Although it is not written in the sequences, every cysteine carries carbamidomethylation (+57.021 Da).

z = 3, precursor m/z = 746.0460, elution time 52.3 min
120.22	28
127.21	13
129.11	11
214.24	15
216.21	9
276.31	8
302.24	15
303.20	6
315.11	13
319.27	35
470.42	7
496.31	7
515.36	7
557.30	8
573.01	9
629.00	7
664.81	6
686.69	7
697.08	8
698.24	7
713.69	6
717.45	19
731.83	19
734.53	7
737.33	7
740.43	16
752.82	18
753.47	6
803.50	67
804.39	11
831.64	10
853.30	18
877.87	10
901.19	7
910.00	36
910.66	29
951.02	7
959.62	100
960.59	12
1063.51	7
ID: [+43.0058]-FKVNVTAAETADDASRAEAVK - 35%; else anything else - 65%
Identified fragments: F immonium at 120.22, y1-18 at 129.11, b2-17 at 302.24, b2 at 319.27, b4-17 at 515.36, y14^2 at 717.45, p-18^3 at 740.43, y15^2 at 752.82, b7 or y16^2 at 803.50, y8 at 831.64, y17^2 at 853.30, y18-18^2 at 901.19, y18^2 at 910.00, y19^2 at 959.62

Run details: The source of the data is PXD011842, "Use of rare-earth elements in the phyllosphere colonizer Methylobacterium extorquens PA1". The biological source of the sample is Methylorubrum extorquens PA1. Sample conditions: strain: PA1; material: bacterial cells. Digestion: trypsin. Acquisition: HCD on Orbitrap Fusion. Expect fragment mass errors of up to 0.5 m/z.